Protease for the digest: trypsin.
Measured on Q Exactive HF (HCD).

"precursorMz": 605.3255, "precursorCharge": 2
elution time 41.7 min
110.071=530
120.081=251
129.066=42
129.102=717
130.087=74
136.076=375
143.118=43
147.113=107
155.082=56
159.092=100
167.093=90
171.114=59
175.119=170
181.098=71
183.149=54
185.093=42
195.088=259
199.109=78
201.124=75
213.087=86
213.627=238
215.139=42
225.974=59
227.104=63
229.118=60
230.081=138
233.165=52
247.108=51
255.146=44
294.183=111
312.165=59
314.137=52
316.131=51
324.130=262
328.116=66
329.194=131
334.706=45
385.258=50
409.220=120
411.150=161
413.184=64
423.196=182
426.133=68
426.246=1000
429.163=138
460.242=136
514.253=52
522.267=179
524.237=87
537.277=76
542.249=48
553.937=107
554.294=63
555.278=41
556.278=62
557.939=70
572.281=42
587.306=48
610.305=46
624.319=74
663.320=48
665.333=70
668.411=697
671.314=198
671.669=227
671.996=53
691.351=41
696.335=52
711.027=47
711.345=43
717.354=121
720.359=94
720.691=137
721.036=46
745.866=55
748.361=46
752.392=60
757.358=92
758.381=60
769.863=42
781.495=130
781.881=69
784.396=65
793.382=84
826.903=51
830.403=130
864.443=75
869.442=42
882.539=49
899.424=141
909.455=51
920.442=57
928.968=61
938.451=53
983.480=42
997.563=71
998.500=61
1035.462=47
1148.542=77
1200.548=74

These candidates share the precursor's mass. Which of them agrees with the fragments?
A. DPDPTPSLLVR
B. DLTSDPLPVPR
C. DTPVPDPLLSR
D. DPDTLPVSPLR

Pick D, DPDTLPVSPLR.

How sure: very strong, 99%
Marked peaks:
y1: 175.119
y3: 385.258
y6: 668.411
y6^2: 334.706
y7: 781.495
y8: 882.539
y9: 997.563
b2: 213.087
b3: 328.116
b4: 429.163
b5: 542.249
b4-H2O: 411.150
b5-H2O: 524.237
b7-H2O: 720.359
a2: 185.093
a5: 514.253
Probably mixed in: GHEVVVGDVGGHSTVTLTEHFIPTQPGPR, charge 5, m/z 605.51; its peaks: b2 195.088, b3 324.130, y3 329.194, b4 423.196, y4 426.246, b5 522.267, b8 793.382